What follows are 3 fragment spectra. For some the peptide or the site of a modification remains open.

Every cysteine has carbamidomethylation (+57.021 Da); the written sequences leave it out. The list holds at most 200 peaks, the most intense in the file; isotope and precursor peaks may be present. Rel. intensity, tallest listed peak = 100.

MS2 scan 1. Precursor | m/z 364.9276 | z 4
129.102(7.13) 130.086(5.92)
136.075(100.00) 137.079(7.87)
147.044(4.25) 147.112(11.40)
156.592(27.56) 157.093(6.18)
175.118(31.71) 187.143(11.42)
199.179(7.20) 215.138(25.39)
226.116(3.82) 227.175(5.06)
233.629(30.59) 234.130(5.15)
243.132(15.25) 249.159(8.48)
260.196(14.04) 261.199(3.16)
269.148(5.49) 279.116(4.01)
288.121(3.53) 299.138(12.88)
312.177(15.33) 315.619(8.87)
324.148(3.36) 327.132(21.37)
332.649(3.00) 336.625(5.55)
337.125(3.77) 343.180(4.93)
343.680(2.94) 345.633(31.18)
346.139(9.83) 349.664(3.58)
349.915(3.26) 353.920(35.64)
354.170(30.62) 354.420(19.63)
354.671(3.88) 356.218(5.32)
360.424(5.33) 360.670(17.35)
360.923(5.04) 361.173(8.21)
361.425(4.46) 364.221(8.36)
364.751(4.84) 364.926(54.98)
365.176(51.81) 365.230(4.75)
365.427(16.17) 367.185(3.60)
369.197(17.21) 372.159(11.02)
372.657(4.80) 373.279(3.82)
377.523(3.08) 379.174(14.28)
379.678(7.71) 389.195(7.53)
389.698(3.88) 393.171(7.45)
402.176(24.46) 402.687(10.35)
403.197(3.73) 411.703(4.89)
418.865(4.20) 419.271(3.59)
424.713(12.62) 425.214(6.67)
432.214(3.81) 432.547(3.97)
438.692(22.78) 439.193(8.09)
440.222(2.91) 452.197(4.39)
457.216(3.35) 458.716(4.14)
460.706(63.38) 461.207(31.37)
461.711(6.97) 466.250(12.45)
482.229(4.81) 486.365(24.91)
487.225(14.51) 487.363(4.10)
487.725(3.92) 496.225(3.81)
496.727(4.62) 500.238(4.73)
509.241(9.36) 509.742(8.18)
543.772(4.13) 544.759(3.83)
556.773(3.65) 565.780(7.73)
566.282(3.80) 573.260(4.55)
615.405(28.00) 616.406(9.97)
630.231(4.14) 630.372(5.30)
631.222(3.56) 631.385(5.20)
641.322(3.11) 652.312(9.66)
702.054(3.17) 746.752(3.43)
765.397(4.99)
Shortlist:
  YYITIIDAPGHR + a calcium ion in place of two protons (+37.947 Da) (site open) (0.90)
Fragment ions:
136.075  Y immonium
137.079  Y immonium isotope
156.592  y2++
157.093  y2++ isotope
175.118  y1
187.143  int IT-CO
199.179  int II-CO
215.138  int IT
226.116  int APG
227.175  int II
233.629  y4++
234.130  y4++ isotope
269.148  y5++
299.138  a2
312.177  y2
327.132  b2
336.625  y6-H2O++
337.125  y6-H2O++ isotope
345.633  y6++
346.139  y6++ isotope
360.424  parent-H2O++++
360.670  parent-NH3++++
360.923  parent-NH3++++ isotope
361.173  parent-NH3++++ 2nd isotope
361.425  parent-NH3++++ 3rd isotope
364.926  parent++++
365.176  parent++++ isotope
365.427  parent++++ 2nd isotope
369.197  y3
377.523  y10+++
393.171  y7-H2O++
402.176  y7++
458.716  y8++
466.250  y4
500.238  y9-H2O++
509.241  y9++
509.742  y9++ isotope
556.773  y10-H2O++
565.780  y10++
566.282  y10++ isotope

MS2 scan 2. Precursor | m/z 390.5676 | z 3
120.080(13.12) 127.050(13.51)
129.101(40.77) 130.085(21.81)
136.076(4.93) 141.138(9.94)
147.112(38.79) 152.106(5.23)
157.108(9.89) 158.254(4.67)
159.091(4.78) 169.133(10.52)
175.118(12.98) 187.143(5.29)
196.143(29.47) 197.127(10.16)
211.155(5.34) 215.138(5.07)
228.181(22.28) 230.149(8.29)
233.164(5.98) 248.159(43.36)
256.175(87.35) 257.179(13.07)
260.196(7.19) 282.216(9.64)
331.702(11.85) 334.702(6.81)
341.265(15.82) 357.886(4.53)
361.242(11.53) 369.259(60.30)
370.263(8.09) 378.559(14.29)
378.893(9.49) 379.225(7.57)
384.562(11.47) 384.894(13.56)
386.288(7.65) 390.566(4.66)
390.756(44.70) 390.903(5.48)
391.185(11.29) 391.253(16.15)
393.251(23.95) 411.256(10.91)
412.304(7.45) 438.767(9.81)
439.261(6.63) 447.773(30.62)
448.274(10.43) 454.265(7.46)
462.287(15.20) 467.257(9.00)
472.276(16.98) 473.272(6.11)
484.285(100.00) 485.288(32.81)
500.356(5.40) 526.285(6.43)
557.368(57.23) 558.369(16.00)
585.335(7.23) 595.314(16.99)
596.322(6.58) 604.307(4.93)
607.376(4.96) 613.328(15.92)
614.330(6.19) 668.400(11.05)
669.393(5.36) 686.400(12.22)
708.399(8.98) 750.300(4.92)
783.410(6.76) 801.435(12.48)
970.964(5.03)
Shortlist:
  RVLDE[Dehydrated]LTLTK (0.65)
  RVLDELT[Dehydrated]LTK (0.10)
Fragment ions under the best match:
120.080  b2-NH3++
129.101  y1-H2O
130.085  y1-NH3
147.112  y1
187.143  int LT-CO
197.127  int LT-H2O
215.138  int LT
228.181  a2
230.149  y2-H2O
248.159  y2
256.175  b2
257.179  b2 isotope
334.702  y6-H2O++
341.265  a3
361.242  y3
369.259  b3
370.263  b3 isotope
384.562  parent-H2O+++
384.894  parent-NH3+++
390.566  parent+++
390.903  parent+++ isotope
462.287  y4
467.257  b4-NH3
484.285  b4
485.288  b4 isotope
557.368  y5-H2O
558.369  y5-H2O isotope
595.314  b5
596.322  b5 isotope
668.400  y6-H2O
686.400  y6
708.399  b6
783.410  y7-H2O
801.435  y7

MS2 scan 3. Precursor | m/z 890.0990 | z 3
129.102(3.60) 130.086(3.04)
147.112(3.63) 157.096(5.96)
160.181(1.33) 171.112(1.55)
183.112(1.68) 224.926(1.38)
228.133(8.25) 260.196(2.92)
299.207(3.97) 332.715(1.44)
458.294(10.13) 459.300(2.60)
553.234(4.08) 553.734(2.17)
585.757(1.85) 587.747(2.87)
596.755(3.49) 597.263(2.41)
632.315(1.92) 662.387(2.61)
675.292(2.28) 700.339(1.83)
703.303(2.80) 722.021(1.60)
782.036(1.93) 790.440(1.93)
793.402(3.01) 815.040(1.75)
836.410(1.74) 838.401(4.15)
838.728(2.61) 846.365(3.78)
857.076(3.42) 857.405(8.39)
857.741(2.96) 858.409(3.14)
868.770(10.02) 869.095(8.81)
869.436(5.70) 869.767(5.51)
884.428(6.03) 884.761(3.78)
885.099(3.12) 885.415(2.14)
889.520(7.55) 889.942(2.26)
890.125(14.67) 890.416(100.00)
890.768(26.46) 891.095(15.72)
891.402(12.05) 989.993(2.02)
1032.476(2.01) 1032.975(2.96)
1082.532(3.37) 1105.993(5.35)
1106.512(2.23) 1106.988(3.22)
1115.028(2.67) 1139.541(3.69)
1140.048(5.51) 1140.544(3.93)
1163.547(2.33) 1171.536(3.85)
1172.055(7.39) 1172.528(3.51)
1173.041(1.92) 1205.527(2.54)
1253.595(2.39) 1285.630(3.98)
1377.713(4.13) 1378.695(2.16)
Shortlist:
  VGAVDM[Oxidation]TQHQSVGGPYNVQGFPTLK + a sodium ion in place of a proton (+21.982 Da) (site open) (0.85)
  VGAVDMTQH[Oxidation]QSVGGPYNVQGFPTLK with a sodium ion in place of a proton (+21.982 Da); the site is not settled (0.05)
Fragment ions under the best match:
129.102  a2
130.086  y1-NH3
147.112  y1
157.096  b2
171.112  int AV
228.133  b3
260.196  y2
458.294  y4
459.300  y4 isotope
553.234  b10++
553.734  b10++ isotope
587.747  b11-H2O++
596.755  b11++
662.387  y6
703.303  b14++
790.440  y7
857.076  y24+++
857.405  y24+++ isotope
857.741  y24+++ 2nd isotope
884.428  parent-NH3+++
884.761  parent-NH3+++ isotope
885.099  parent-NH3+++ 2nd isotope
1032.476  b20++
1032.975  b20++ isotope
1105.993  b21++
1139.541  y21-CH4SO++
1140.048  y21-CH4SO++ isotope
1140.544  y21-CH4SO++ 2nd isotope
1171.536  y21++
1377.713  y13

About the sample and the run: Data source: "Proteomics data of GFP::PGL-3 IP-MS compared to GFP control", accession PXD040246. The specimen is from Caenorhabditis elegans. Enzyme: trypsin. Fragmentation: HCD; instrument: Orbitrap Exploris 480.